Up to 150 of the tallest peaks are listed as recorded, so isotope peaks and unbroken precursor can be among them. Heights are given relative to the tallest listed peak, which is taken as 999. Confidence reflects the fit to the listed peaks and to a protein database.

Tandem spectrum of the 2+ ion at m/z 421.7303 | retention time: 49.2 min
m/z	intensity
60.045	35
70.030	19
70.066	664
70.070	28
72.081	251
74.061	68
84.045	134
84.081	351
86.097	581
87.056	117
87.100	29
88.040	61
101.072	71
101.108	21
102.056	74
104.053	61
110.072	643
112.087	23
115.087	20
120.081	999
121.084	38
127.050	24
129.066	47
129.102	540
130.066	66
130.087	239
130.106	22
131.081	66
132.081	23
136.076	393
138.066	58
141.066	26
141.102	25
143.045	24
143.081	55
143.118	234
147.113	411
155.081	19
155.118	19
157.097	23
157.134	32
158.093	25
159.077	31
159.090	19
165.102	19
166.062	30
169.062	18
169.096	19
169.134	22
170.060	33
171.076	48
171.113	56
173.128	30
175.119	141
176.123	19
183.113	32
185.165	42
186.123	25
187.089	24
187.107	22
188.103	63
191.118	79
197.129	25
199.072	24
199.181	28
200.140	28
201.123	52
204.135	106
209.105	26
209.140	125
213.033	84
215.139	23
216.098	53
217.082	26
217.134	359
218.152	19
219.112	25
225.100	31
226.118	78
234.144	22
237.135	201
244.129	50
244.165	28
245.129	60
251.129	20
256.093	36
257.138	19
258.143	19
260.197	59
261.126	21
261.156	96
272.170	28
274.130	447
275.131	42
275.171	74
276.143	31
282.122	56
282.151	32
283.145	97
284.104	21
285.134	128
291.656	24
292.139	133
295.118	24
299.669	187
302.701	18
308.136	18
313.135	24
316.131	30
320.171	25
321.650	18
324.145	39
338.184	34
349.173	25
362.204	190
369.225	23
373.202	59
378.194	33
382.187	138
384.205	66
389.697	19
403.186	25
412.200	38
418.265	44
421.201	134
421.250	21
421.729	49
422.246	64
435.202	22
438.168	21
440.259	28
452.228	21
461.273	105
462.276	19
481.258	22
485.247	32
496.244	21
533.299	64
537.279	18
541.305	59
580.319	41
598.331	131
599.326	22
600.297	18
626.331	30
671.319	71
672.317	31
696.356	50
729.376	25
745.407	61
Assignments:
70.066: imm(P)
72.081: imm(V)
74.061: imm(T)
84.081: imm(K-NH3)
87.056: imm(N)
101.108: imm(K)
110.072: imm(H)
120.081: imm(F)
121.084: imm(F) isotope
129.102: y1-H2O+
130.087: y1-NH3+
130.106: y1-H2O+ isotope
147.113: y1+
173.128: internal VT-CO
183.113: internal VT-H2O
188.103: internal TN-CO
201.123: internal VT
209.140: internal HV-CO
216.098: internal TN
217.134: a2+
237.135: internal HV
244.129: y2-NH3+
245.129: b2+
257.138: internal FH-CO
261.156: y2+
285.134: internal FH
291.656: b5++
299.669: y5++
320.171: internal HVT-H2O
338.184: internal HVT
362.204: y3+
373.202: y6++
382.187: b3+
384.205: internal FHV
421.729: prec++
452.228: internal HVTN
461.273: y4+
462.276: y4+ isotope
481.258: b4+
580.319: y5-H2O+
598.331: y5+
745.407: y6+
Call: PFHVTNK
Chance of being right: 99%
Chemical formula: C39H59N11O10
Explained intensity: 54%
Protein: Cytochrome c oxidase polypeptide VIIc (cox-7c, O18687)
Location: 47-53
Precursor neutral mass: 841.446 Da
Order not shown by the fragments: none

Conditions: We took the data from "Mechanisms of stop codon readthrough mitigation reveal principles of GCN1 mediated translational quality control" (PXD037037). Species listed for the study: Caenorhabditis elegans and Homo sapiens. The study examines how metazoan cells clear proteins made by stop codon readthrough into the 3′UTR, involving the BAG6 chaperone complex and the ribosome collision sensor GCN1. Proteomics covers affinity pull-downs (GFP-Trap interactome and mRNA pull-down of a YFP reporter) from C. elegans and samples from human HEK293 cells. Proteolytic enzyme: trypsin. MS instrument: Q Exactive HF | fragmentation: HCD.